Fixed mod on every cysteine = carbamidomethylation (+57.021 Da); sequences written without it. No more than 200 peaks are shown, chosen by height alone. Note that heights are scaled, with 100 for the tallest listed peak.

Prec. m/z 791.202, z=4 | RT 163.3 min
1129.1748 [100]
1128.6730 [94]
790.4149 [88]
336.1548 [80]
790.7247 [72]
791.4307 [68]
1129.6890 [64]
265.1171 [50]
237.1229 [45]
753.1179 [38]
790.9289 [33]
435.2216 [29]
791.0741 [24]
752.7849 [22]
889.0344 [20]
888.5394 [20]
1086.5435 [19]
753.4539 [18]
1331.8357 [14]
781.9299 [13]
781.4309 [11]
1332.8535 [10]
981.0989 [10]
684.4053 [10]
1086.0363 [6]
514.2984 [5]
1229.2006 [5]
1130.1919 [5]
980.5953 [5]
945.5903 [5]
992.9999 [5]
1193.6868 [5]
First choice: TYAVVATAEPAQAIAASSKPLPITLTAHLKK
Probability: 60%
Measured neutral mass: 3160.779 Da
Marked peaks: 1129.1748 is y22++ iso1, 1128.6730 is y22++, 336.1548 is b3+, 265.1171 is b2+, 237.1229 is a2+, 753.1179 is y22+++ iso1, 435.2216 is b4+, 752.7849 is y22+++, 889.0344 is y17++ iso1, 888.5394 is y17++, 753.4539 is y22+++ iso2, 1331.8357 is y12+, 981.0989 is y19++ iso1, 980.5953 is y19++

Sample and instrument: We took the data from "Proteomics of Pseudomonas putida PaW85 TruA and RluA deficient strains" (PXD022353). Origin (species): Pseudomonas putida KT2440. Proteins were subjected to digestion with trypsin. Measured on LTQ Orbitrap XL.